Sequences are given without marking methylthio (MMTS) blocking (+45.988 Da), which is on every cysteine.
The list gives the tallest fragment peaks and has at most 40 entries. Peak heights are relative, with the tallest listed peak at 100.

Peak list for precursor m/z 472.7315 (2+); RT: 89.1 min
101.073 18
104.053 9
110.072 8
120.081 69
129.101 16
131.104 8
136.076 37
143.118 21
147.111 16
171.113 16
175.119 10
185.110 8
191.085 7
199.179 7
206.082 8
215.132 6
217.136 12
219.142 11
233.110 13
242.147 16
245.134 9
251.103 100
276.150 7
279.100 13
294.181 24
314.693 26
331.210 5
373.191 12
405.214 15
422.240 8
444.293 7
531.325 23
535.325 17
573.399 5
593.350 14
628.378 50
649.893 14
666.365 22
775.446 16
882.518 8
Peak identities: y1 at 147.111; y2 at 294.181; y3 at 422.240; y4 at 535.325; y5 at 666.365; b2 at 279.100; y3-NH3 at 405.214; a2 at 251.103; int ML-CO at 217.136; int ML at 245.134; int MLQ at 373.191; immonium M at 104.053; immonium F at 120.081; immonium Y at 136.076
Possible sequences:
1. DYMLQFK, probability 99%
Mods: none; Elemental formula: C44H65N9O12S; Calculated mass: 943.4473 Da; Precursor error: +1.2 ppm; Share of listed intensity explained: 51%; Species: Gallus gallus; Observed mass: 943.448 Da; Order not shown by the fragments: D1-Y2

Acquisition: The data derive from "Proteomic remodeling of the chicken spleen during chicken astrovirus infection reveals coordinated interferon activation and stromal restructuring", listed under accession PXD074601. The sample derives from Gallus gallus. Proteolysis was carried out with trypsin. What were the spectra measured on? Q Exactive.